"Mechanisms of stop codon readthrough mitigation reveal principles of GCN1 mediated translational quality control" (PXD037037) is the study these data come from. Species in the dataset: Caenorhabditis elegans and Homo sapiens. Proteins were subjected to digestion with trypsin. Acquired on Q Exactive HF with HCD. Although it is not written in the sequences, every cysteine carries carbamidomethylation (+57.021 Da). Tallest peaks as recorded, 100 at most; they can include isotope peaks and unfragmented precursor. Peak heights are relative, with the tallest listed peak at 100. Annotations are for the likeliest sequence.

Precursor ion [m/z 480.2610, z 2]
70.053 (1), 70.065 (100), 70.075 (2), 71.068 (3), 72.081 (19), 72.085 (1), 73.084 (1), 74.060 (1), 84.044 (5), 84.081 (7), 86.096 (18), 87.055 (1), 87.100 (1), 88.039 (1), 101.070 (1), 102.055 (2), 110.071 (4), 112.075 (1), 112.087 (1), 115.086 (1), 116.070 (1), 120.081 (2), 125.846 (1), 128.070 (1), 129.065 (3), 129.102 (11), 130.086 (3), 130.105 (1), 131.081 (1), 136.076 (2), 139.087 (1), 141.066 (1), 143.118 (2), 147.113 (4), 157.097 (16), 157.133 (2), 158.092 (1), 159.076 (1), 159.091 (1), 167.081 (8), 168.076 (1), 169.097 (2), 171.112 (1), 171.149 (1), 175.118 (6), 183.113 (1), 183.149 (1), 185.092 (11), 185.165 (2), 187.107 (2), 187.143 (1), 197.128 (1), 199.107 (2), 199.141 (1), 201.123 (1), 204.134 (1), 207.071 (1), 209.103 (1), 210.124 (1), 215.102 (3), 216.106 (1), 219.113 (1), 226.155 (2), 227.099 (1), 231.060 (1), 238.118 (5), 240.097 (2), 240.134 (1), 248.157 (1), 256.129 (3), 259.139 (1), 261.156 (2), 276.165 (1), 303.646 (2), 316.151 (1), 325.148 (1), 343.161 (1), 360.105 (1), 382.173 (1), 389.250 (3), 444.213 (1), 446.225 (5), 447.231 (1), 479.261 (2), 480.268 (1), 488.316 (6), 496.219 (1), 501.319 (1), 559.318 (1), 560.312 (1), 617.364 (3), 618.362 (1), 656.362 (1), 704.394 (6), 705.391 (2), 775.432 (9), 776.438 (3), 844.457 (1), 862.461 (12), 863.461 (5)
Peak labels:
70.065: immonium P
71.068: immonium P 13C
72.081: immonium V
73.084: immonium V 13C
74.060: immonium T
84.044: immonium E-H2O
86.096: immonium L/I
87.100: immonium L/I 13C
102.055: immonium E
112.087: immonium R-NH3
131.081: int. SA-CO
141.066: int. SA-H2O
157.097: a2
158.092: y1-NH3
159.076: int. SA
167.081: b2-H2O
175.118: y1
185.092: b2
238.118: b3-H2O
256.129: b3
259.139: y2-NH3
276.165: y2
316.151: int. SEV
325.148: b4-H2O
343.161: b4
389.250: y3
488.316: y4
617.364: y5
618.362: y5 13C
704.394: y6
705.391: y6 13C
775.432: y7
776.438: y7 13C
844.457: y8-H2O
862.461: y8
863.461: y8 13C
Call: PSASEVLTR - high, 99%
Precursor error: -1.0 ppm; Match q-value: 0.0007; Measured neutral mass: 958.507 Da; Order not shown by the fragments: none